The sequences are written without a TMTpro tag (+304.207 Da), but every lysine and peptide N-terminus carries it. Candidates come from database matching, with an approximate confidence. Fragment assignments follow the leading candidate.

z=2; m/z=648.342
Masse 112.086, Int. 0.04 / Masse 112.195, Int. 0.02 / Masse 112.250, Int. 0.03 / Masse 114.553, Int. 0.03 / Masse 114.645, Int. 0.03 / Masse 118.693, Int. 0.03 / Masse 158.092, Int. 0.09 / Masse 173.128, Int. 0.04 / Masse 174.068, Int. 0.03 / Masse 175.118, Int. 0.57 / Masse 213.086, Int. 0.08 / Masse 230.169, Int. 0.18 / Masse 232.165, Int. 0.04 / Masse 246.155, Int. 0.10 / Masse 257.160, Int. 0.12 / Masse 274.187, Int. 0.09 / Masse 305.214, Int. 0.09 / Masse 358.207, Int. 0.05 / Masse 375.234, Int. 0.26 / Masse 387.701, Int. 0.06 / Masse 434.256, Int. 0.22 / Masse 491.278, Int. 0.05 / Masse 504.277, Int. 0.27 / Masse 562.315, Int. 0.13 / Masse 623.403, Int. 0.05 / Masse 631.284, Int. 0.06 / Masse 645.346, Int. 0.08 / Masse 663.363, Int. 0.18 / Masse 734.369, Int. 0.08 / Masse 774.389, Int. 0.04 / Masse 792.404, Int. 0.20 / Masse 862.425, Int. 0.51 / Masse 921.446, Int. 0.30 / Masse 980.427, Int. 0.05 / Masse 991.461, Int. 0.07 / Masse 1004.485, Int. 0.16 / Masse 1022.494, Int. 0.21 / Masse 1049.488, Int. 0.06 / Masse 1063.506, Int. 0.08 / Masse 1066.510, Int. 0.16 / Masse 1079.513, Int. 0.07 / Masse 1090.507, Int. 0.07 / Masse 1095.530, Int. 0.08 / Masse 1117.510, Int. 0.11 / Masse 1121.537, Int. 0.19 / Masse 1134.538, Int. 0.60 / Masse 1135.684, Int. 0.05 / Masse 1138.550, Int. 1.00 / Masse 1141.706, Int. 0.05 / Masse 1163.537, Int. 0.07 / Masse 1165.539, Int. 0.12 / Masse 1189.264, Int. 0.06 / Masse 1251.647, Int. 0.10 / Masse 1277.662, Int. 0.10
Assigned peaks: 112.086 immonium R-NH3, 158.092 y1-NH3, 175.118 y1, 257.160 y2-NH3, 274.187 y2, 305.214 intact tag, 358.207 y3-NH3, 375.234 y3, 434.256 b1, 491.278 b2, 504.277 y4, 562.315 b3, 645.346 b4-H2O, 663.363 b4, 734.369 y6, 774.389 b5-H2O, 792.404 b5, 862.425 y8, 921.446 b6, 1004.485 b7-H2O, 1022.494 b7
Peptide call: EGATEETVR
Reliability: 99%
Chemical formula: C47[13C]7H91N13[15N]2O21
Calculated monoisotopic mass: 1294.6689 Da
Share of listed intensity explained: 49%
Species: Mus musculus
Precursor neutral mass: 1294.669 Da

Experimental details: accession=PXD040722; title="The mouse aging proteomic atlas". This one is from Mus musculus. Recorded for this sample: strain: C57BL/6J; genotype: wild type; mixed in run: ages 6, 15, 24 and 30 months. Proteins were proteolysed with trypsin. Recorded on Orbitrap Fusion Lumos.